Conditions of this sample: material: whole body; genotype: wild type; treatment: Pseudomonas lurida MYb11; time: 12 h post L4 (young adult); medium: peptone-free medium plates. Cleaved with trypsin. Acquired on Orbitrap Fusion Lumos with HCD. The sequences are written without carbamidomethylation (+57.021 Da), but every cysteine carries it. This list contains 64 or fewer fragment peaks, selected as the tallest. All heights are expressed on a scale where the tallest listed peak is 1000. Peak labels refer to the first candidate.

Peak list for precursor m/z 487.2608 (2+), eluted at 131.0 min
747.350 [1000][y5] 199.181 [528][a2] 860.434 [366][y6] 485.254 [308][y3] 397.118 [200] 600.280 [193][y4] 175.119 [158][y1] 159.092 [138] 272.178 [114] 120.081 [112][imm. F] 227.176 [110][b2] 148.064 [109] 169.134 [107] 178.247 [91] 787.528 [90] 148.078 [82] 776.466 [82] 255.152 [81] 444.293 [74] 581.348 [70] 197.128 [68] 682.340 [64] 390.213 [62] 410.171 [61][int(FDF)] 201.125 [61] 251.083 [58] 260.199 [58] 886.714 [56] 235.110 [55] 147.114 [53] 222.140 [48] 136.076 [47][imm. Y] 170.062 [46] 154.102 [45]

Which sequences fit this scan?
ILFDFYR
Assignment confidence: secure

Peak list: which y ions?
y1, y3, y4, y5 and y6.

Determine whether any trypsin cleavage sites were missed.
None present.

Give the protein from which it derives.
Ubiquitin-like modifier-activating enzyme ATG7 (atg-7, G5EBK4), residues 162 to 168.

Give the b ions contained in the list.
b2.